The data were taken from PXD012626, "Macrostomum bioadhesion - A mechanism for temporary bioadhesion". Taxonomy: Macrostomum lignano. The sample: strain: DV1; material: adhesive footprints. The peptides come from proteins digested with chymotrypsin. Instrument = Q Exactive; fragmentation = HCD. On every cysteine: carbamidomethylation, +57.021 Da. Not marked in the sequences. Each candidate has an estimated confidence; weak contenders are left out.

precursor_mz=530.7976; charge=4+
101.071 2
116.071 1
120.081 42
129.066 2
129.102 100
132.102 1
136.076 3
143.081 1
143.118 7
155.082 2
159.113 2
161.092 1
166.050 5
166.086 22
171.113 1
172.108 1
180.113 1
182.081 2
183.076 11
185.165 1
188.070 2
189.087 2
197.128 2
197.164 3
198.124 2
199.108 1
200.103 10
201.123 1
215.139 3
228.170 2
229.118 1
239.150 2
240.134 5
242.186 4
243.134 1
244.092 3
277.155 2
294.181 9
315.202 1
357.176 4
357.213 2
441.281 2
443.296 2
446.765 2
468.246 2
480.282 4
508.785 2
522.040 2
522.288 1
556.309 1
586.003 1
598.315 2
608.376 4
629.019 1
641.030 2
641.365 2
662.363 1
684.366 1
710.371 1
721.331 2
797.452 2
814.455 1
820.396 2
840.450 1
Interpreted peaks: 166.086 = y(1) +F | 294.181 = y(2) +K | 197.128 = y(3)++ +V | 480.282 = y(4) +S | 608.376 = y(5) +K | 446.765 = y(8)++ +GNL | 598.315 = y(11)++ +STD | 662.363 = y(12)++ +K | 522.288 = y(14)+++ +QL | 840.450 = y(15)++ +D | 641.030 = y(17)+++ +KI | 200.103 = b(2) +AQ | 441.281 = b(4) +KI | 556.309 = b(5) +D | 684.366 = b(6) +Q | 797.452 = b(7) +L | 277.155 = y(2)-NH3 | 183.076 = b(2)-NH3 | 172.108 = a(2) | 315.202 = internal KSV | 357.176 = internal IDQ | 357.213 = internal KID | 443.296 = internal KSVK | 101.071 = immonium Q | 120.081 = immonium F | 641.365 = y(17)+++ isotope
Call: AQKIDQLKSTDGNLKSVKF (high)
Mods: none; Chemical formula: C93H158N26O30; Mass error: -1.1 ppm; Bond coverage: 12 of 18; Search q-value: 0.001; Observed mass: 2119.161 Da